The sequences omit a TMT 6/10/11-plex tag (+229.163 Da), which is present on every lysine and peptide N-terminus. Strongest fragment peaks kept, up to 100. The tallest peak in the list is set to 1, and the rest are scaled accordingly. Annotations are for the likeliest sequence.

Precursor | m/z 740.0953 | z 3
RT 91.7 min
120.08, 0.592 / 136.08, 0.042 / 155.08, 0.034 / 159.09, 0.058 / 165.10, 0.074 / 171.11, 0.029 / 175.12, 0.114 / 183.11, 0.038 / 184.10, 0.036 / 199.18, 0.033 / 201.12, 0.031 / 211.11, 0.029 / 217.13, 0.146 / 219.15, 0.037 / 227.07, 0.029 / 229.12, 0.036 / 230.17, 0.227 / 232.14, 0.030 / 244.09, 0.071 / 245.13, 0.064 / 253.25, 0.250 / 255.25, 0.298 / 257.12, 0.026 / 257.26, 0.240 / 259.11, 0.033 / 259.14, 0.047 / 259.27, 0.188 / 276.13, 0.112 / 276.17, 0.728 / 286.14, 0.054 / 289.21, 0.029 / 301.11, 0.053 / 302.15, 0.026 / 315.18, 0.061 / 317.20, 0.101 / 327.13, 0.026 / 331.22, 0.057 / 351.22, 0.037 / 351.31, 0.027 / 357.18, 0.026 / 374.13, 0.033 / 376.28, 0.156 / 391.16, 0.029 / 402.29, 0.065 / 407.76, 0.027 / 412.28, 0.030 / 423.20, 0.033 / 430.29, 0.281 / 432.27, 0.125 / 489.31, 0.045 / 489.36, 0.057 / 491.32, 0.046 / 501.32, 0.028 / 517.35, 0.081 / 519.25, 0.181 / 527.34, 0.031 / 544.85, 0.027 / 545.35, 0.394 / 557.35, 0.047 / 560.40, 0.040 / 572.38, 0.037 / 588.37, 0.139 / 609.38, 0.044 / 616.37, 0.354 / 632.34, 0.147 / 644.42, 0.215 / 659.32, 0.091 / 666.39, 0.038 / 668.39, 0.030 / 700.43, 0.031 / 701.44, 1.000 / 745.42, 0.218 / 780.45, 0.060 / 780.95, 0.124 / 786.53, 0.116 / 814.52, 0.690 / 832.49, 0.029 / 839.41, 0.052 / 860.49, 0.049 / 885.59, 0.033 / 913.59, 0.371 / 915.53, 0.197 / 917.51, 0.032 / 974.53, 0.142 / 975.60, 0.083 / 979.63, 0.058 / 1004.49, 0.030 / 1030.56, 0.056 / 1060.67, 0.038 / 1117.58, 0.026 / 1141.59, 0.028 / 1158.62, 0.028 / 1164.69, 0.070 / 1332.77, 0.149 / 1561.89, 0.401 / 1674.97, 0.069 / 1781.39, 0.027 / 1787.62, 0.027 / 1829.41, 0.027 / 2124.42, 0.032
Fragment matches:
m/z 701.44: b5
m/z 276.17: y2
m/z 814.52: b6
m/z 120.08: imm(F)
m/z 545.35: b3
m/z 913.59: b7
m/z 230.17: cleaved tag
m/z 745.42: y7
m/z 644.42: b4
m/z 915.53: y9
m/z 519.25: y5
m/z 632.34: y6
m/z 432.27: b2
m/z 786.53: a6
m/z 175.12: y1
m/z 276.13: int FQ
m/z 517.35: a3
m/z 244.09: int QD
m/z 331.22: b1
m/z 1030.56: y10
m/z 286.14: int DGI
m/z 301.11: int QDG
m/z 259.14: y2-NH3
m/z 1060.67: b8
m/z 885.59: a7
m/z 527.34: b3-H2O
m/z 391.16: int FQD
m/z 171.11: int GL
m/z 1158.62: y11
m/z 1141.59: y11-NH3
m/z 357.18: int LGAD
Likeliest peptide: TTIVGLVFQDGIILGADTR 99%
Chemical formula: C97[13C]4H169N24[15N]O30
Precursor mass error: +3.1 ppm
Matched intensity: 54%
Backbone bonds with an ion: 15 of 18
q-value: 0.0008
Termini: one end was not made by the enzyme
Stretches of unproven order: G11-I12, G15-D17

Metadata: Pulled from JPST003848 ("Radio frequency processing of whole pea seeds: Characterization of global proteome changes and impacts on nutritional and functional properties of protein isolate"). Sample origin: Lathyrus oleraceus subsp. oleraceus. Conditions of this sample: material: seed protein isolate. The sample was digested using trypsin. The data come from Q Exactive.